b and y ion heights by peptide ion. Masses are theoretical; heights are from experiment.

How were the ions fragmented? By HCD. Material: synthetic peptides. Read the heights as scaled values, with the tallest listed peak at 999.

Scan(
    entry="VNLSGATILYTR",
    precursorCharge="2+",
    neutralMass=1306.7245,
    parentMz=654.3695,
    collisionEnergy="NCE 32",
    ions={175.119: (60, "y1"), 214.119: (832, "b2"), 276.167: (55, "y2"), 327.203: (105, "b3"), 414.235: (21, "b4"), 439.230: (111, "y3"), 471.256: (4, "b5"), 542.293: (11, "b6"), 547.814: (10, "y10++"), 552.314: (168, "y4"), 643.341: (6, "b7"), 665.398: (120, "y5"), 766.446: (273, "y6"), 837.483: (137, "y7"), 894.504: (653, "y8"), 981.536: (999, "y9"), 1094.620: (413, "y10"), 1208.663: (59, "y11")}
)

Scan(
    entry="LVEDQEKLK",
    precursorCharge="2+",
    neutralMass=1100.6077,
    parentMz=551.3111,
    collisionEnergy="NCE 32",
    ions={147.113: (88, "y1"), 213.160: (355, "b2"), 260.197: (50, "y2"), 342.202: (27, "b3"), 380.714: (12, "y6++"), 388.292: (71, "y3"), 445.235: (139, "y7++"), 457.229: (22, "b4"), 494.769: (252, "y8++"), 517.334: (43, "y4"), 585.288: (11, "b5"), 645.393: (103, "y5"), 714.330: (19, "b6"), 760.420: (231, "y6"), 842.425: (31, "b7"), 889.463: (999, "y7"), 955.509: (37, "b8"), 988.531: (138, "y8")}
)

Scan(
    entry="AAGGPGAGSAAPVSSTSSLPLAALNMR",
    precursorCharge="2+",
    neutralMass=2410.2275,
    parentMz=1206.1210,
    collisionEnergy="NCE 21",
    ions={175.119: (226, "y1"), 420.202: (158, "y3"), 482.236: (145, "b7"), 533.286: (185, "y4"), 697.326: (179, "b10"), 768.363: (804, "b11"), 788.445: (147, "y7"), 885.497: (999, "y8"), 964.485: (238, "b13"), 1078.062: (579, "y23++"), 1106.573: (321, "y24++"), 1135.084: (463, "y25++"), 1326.628: (146, "b17"), 1447.757: (298, "y14"), 1526.745: (443, "b19"), 1643.879: (816, "y16"), 1714.916: (341, "y17")}
)

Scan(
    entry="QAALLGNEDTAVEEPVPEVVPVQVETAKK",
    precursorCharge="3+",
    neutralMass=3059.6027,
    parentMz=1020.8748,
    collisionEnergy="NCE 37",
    ions={147.113: (35, "y1"), 200.103: (205, "b2"), 271.140: (295, "b3"), 275.208: (53, "y2"), 346.245: (39, "y3"), 384.224: (175, "b4"), 447.293: (131, "y4"), 497.308: (67, "b5"), 500.295: (83, "y9++"), 549.830: (17, "y10++"), 576.335: (126, "y5"), 668.373: (29, "b7"), 675.404: (129, "y6"), 712.411: (45, "y13++"), 803.462: (110, "y7"), 902.531: (51, "y8"), 912.442: (39, "b9"), 999.583: (999, "y9"), 1013.490: (46, "b10"), 1084.527: (99, "b11"), 1098.652: (188, "y10"), 1132.605: (8, "y21++"), 1183.595: (36, "b12"), 1197.720: (88, "y11"), 1312.638: (9, "b13"), 1326.763: (24, "y12"), 1423.816: (318, "y13"), 1441.681: (18, "b14"), 1619.937: (58, "y15"), 1748.979: (11, "y16")}
)

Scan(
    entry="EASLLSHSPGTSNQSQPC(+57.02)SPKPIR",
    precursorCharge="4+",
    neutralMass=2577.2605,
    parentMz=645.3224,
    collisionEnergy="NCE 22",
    ions={175.119: (8, "y1"), 201.087: (119, "b2"), 288.119: (52, "b3"), 305.705: (4, "y5++"), 318.845: (9, "y8+++"), 349.221: (6, "y6++"), 361.531: (6, "y9+++"), 369.693: (4, "b7++"), 385.256: (14, "y3"), 390.541: (13, "y10+++"), 401.203: (34, "b4"), 413.209: (11, "b8++"), 429.237: (4, "y7++"), 433.228: (65, "y11+++"), 461.735: (3, "b9++"), 471.242: (171, "y12+++"), 477.763: (440, "y8++"), 490.246: (9, "b10++"), 500.253: (165, "y13+++"), 514.287: (30, "b5"), 533.935: (66, "y14+++"), 540.770: (52, "b11++"), 541.792: (161, "y9++"), 584.286: (33, "b12++"), 585.308: (999, "y10++"), 610.404: (6, "y5"), 614.304: (61, "y17+++"), 649.338: (312, "y11++"), 659.990: (37, "y18+++"), 689.001: (224, "y19+++"), 705.336: (100, "b14++"), 706.359: (275, "y12++"), 726.696: (190, "y20+++"), 738.378: (8, "b7"), 748.852: (17, "b15++"), 749.875: (140, "y13++"), 764.390: (61, "y21+++"), 793.401: (231, "y22+++"), 800.399: (13, "y14++"), 812.882: (9, "b16++"), 817.080: (19, "y23+++"), 825.410: (21, "b8"), 828.910: (31, "y15++"), 877.436: (27, "y16++"), 920.952: (8, "y17++"), 954.519: (27, "y8"), 979.484: (10, "b10"), 1080.532: (18, "b11"), 1167.564: (11, "b12"), 1169.609: (3, "y10"), 1281.607: (6, "b13")}
)

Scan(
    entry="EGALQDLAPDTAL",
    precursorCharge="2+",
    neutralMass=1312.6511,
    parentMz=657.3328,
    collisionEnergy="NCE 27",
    ions={132.102: (187, "y1"), 187.071: (16, "b2"), 203.139: (236, "y2"), 258.108: (90, "b3"), 304.187: (54, "y3"), 371.193: (71, "b4"), 499.251: (114, "b5"), 516.266: (999, "y5"), 587.304: (353, "y6"), 614.278: (83, "b6"), 727.362: (192, "b7"), 798.399: (845, "b8"), 1010.479: (66, "b10"), 1111.527: (114, "b11"), 1182.564: (72, "b12")}
)